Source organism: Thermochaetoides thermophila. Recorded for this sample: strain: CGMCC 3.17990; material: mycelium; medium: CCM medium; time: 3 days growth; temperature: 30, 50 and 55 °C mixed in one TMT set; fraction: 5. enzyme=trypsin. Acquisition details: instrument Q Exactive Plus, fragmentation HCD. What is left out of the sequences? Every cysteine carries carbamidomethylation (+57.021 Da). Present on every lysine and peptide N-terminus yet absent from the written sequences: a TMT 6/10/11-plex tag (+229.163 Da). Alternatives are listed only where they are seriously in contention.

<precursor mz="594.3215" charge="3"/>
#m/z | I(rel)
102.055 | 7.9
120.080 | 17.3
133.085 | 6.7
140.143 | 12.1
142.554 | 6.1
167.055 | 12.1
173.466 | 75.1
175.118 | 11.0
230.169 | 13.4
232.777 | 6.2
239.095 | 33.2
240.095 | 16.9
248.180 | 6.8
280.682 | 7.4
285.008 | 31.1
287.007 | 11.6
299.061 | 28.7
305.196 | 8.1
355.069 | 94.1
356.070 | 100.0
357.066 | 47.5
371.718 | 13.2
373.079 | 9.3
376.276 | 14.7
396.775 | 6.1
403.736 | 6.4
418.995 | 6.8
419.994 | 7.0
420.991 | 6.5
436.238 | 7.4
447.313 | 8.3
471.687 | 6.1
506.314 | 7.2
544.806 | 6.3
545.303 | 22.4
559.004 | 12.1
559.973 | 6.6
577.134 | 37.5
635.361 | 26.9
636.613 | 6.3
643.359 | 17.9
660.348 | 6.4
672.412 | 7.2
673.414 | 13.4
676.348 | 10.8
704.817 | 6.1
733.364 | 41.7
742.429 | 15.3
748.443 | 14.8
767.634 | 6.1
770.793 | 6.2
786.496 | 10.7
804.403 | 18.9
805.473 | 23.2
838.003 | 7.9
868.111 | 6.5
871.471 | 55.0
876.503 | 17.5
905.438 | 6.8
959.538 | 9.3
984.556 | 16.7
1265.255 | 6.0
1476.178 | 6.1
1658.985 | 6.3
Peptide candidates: {"YLELGATAGMGEALR": "confident, 99%"}
Molecular formula: C75[13C]4H130N19[15N]O24S; Precursor error: +1.9 ppm; From protein: Glucanase (CTHT_0045780, G0S9G3); Organism: Chaetomium thermophilum; Observed mass: 1779.943 Da
Explained peaks:
mz,ion
102.055,immonium E
175.118,y1
230.169,whole tag
506.314,b2
545.303,y5
635.361,b3
676.348,y6
733.364,y7
748.443,b4
804.403,y8
805.473,b5
876.503,b6
959.538,b7-H2O